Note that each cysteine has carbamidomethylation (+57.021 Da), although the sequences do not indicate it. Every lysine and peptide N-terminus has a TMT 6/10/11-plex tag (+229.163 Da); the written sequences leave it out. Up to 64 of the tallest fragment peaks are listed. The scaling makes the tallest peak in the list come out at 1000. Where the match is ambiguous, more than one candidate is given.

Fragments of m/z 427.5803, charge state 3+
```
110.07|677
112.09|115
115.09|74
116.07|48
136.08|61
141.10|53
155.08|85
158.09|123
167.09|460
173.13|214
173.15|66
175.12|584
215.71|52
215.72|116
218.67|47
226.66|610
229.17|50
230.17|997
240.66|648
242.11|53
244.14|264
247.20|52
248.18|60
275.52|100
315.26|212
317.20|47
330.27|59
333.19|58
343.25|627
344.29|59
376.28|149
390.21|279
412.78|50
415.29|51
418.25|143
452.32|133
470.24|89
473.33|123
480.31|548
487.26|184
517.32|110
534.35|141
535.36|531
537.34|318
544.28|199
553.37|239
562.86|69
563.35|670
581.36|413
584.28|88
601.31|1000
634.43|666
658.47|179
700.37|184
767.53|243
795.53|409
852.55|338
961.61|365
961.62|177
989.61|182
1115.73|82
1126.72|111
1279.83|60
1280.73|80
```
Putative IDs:
1. LHTVGGPGSAR (0.99)
PTMs: only the fixed ones
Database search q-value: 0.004
From protein: Protein capicua homolog (CIC, Q96RK0)
Protein's organism: Homo sapiens
Labelled peaks:
```
110.07|677 "imm. H"
112.09|115 "imm. R-NH3"
115.09|74 "n/a"
116.07|48 "n/a"
136.08|61 "n/a"
141.10|53 "n/a"
155.08|85 "internal GP"
158.09|123 "y1-NH3"
167.09|460 "n/a"
173.13|214 "n/a"
173.15|66 "n/a"
175.12|584 "y1"
215.71|52 "n/a"
215.72|116 "n/a"
218.67|47 "n/a"
226.66|610 "n/a"
229.17|50 "n/a"
230.17|997 "cleaved tag"
240.66|648 "b2++"
242.11|53 "internal PGS"
244.14|264 "y5++"
247.20|52 "n/a"
248.18|60 "n/a"
275.52|100 "n/a"
315.26|212 "a1"
317.20|47 "n/a"
330.27|59 "n/a"
333.19|58 "y3"
343.25|627 "b1"
344.29|59 "n/a"
376.28|149 "n/a"
390.21|279 "y4"
412.78|50 "n/a"
415.29|51 "n/a"
418.25|143 "n/a"
452.32|133 "a2"
470.24|89 "y5-NH3"
473.33|123 "n/a"
480.31|548 "b2"
487.26|184 "y5"
517.32|110 "n/a"
534.35|141 "n/a"
535.36|531 "n/a"
537.34|318 "n/a"
544.28|199 "y6"
553.37|239 "a3"
562.86|69 "n/a"
563.35|670 "b3-H2O"
581.36|413 "b3"
584.28|88 "y7-NH3"
601.31|1000 "y7"
634.43|666 "n/a"
658.47|179 "n/a"
700.37|184 "y8"
767.53|243 "n/a"
795.53|409 "n/a"
852.55|338 "n/a"
961.61|365 "n/a"
961.62|177 "n/a"
989.61|182 "n/a"
1115.73|82 "n/a"
1126.72|111 "n/a"
1279.83|60 "n/a"
1280.73|80 "parent"
```

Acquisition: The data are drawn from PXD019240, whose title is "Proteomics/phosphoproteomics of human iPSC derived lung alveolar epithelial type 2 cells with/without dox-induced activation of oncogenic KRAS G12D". The material is from Homo sapiens. Sample details: strain: iPSC line with NKX2-1 GFP and SFTPC tdTomato reporters; material: iPSC-derived alveolar epithelial type 2 cells; genotype: doxycycline-inducible KRAS G12D in AAVS1; extract: whole proteome; tmt mix: doxycycline vs vehicle. Protease: trypsin. Instrument: Q Exactive HF-X. These are deconvoluted peaks, so an ion of higher charge, the precursor included, can appear at its 1+ m/z.